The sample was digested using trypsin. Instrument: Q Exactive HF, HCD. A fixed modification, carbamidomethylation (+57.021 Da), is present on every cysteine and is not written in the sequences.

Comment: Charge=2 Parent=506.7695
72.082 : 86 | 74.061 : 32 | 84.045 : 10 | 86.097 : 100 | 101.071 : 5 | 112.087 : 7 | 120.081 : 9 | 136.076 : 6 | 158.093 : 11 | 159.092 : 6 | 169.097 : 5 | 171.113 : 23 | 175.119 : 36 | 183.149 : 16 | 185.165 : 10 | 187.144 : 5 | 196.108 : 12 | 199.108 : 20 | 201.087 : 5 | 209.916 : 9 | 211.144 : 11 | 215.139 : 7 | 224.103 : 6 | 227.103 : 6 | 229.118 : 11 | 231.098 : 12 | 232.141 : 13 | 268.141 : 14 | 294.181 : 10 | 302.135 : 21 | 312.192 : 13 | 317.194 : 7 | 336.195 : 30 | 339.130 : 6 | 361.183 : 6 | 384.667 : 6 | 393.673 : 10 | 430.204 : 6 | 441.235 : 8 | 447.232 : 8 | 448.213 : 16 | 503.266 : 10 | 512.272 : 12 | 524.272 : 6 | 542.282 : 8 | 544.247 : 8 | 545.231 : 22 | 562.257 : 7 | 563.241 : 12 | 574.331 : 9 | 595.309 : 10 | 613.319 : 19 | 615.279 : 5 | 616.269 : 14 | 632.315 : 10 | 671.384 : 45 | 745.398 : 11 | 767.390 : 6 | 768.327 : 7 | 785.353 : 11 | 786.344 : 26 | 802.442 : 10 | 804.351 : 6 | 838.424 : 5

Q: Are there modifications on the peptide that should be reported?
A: Yes, record cyclisation to pyroglutamate on the N-terminus.

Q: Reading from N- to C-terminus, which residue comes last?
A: R, arginine.

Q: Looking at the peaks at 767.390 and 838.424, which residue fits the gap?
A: The gap is 71.034, which matches alanine (A), residue mass 71.037.

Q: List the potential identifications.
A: [Gln->pyro-Glu]-QRIEWAAR
Est. probability: 99%

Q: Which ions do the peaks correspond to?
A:
m/z 175.119: y1
m/z 317.194: y3
m/z 632.315: y5
m/z 745.398: y6
m/z 268.141: b2
m/z 767.390: b6
m/z 838.424: b7
m/z 158.093: y1-17
m/z 84.045: a1
m/z 86.097: L/I immonium
m/z 101.071: Q immonium
m/z 112.087: R-17 immonium
m/z 159.092: W immonium

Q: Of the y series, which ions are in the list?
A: y1, y3, y5 and y6.

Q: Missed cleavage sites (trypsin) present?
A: 1 in total, after R2.